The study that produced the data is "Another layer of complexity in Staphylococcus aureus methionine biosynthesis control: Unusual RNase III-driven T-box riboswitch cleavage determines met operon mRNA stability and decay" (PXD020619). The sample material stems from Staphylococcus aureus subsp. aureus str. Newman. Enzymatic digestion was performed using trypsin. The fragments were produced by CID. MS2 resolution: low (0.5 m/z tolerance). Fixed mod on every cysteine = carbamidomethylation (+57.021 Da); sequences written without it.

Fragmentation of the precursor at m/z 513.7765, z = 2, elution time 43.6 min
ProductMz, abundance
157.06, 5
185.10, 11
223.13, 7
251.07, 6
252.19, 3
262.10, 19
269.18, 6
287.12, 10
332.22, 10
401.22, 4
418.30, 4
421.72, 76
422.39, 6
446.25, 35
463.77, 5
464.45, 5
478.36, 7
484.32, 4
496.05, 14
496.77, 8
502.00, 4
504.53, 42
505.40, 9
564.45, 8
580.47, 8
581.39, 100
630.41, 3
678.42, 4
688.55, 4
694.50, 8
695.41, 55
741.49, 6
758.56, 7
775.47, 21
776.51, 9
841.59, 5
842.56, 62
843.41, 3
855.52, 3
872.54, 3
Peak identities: y2 at 269.18, y4 at 484.32, y5 at 581.39, y6 at 695.41, y7 at 842.56, y7(2+) at 421.72, y8(2+) at 478.36, b2 at 185.10, b3 at 332.22, b4 at 446.25, b6 at 630.41, b7 at 758.56, b8 at 872.54, y6-NH3 at 678.42, b7-NH3 at 741.49, b8-NH3 at 855.52, a4 at 418.30, precursor-H2O(2+) at 504.53, y7 isotope at 843.41
Likeliest peptide: ALFNPSQNK[+8.0142]
Estimated probability: 99%
Chemical formula: C39[13C]6H71N11[15N]2O14; Calculated mass: 1025.5385 Da; Share of listed intensity explained: 72%; Bonds covered: 8 of 8; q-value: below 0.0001; Source protein: 5-methyltetrahydrofolate-homocysteine methyltransferase (metH, A0A0H3KAS5); Precursor neutral mass: 1025.538 Da; Order taken from the database: none